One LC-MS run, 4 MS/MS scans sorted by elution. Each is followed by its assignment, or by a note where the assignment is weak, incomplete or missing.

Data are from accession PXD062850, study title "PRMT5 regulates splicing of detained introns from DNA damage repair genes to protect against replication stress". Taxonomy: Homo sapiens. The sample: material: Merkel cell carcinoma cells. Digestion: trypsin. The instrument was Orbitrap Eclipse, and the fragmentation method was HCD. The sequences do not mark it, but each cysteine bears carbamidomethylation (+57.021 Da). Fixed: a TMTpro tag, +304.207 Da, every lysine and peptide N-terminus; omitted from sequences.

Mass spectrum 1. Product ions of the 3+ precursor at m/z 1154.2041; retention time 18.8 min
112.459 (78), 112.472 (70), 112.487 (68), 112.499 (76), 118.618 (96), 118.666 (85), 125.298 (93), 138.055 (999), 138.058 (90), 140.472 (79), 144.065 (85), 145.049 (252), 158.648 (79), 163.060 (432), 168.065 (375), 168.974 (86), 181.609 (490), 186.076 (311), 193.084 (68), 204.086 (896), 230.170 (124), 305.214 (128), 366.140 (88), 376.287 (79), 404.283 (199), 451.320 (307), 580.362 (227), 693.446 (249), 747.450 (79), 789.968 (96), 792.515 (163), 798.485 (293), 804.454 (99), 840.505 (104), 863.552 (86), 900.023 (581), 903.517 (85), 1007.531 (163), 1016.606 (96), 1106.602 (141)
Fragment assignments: HexNAc fragment at 138.055, HexNAc fragment at 144.065, HexNAc-2H2O at 168.065, HexNAc-H2O at 186.076, HexNAc at 204.086, cleaved tag at 305.214, HexHexNAc at 366.140, a1 at 376.287, b1 at 404.283, y1 at 451.320, y2 at 580.362, y3 at 693.446, y4 at 792.515, Y0 2+ at 798.485, b5 at 804.454, y5 at 863.552, Y1 2+ at 900.023, b6 at 903.517, b7 at 1016.606
Ranking:
1. VN(HexNAc2Hex9)NTAVIEK 90%
Monoisotopic mass: 3459.5881 Da | Precursor error: +0.7 ppm | Intensity explained: 65% | Stretches of unproven order: N2-T4

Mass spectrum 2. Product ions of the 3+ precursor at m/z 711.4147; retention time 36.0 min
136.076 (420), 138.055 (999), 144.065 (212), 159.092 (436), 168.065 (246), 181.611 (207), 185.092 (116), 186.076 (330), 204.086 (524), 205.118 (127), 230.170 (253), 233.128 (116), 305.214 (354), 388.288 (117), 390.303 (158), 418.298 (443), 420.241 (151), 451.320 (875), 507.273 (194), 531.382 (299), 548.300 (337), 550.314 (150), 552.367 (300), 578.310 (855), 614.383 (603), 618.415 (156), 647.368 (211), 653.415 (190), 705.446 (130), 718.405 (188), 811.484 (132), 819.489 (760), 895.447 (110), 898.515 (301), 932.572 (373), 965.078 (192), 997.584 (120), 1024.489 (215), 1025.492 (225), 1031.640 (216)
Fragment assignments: HexNAc fragment at 138.055, HexNAc fragment at 144.065, HexNAc-2H2O at 168.065, HexNAc-H2O at 186.076, HexNAc at 204.086, cleaved tag at 305.214, a1 at 390.303, b1 at 418.298, y1 at 451.320, b2 at 531.382, y2 at 552.367, b3 at 618.415, y10-H2O 2+ at 647.368, y3 at 653.415, b4 at 705.446, y5 at 811.484, b5 at 819.489, y6 at 898.515, b6 at 932.572, Y0 2+ at 965.078, y7 at 997.584, b7 at 1031.640
Ranking:
1. IISSNIVSGTTTK and O-linked sugar of composition HexNAc1 (+203.079 Da), position not fixed by the fragments 90%

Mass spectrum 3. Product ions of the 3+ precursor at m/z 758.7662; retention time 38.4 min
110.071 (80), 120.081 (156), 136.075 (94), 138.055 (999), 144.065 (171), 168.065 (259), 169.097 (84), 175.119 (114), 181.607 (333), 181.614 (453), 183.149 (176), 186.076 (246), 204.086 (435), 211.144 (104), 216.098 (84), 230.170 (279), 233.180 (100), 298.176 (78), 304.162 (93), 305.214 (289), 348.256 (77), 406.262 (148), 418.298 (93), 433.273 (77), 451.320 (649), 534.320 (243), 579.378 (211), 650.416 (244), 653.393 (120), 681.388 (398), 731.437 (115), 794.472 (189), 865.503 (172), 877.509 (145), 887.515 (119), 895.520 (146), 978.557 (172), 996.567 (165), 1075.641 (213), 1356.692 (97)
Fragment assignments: none made
Ranking: no confident match

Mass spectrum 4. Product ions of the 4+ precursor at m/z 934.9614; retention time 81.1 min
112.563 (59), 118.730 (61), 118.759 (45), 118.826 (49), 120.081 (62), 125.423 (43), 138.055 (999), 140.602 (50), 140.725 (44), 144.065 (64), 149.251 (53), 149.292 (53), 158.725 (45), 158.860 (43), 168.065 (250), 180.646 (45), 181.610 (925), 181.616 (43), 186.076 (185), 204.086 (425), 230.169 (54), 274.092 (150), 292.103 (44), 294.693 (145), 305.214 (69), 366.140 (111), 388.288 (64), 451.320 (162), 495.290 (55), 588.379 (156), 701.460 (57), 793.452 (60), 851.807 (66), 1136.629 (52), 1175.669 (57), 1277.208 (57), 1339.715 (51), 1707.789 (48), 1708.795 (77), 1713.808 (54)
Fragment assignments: immonium F at 120.081, HexNAc fragment at 138.055, HexNAc fragment at 144.065, HexNAc-2H2O at 168.065, HexNAc-H2O at 186.076, HexNAc at 204.086, NeuAc-H2O at 274.092, NeuAc at 292.103, y2 2+ at 294.693, cleaved tag at 305.214, HexHexNAc at 366.140, y1 at 451.320, y2 at 588.379, y3 at 701.460, b5 at 793.452, Y1 3+ at 851.807, b8 at 1136.629, Y0 2+ at 1175.669, Y1 2+ at 1277.208
Ranking:
1. GLGFN(HexNAc3Hex3NeuAc1)LTELAEAEIHK 90%
Monoisotopic mass: 3735.8109 Da | Precursor error: +1.5 ppm | Intensity explained: 62% | Stretches of unproven order: G1-N5, L6-E8, L9-E13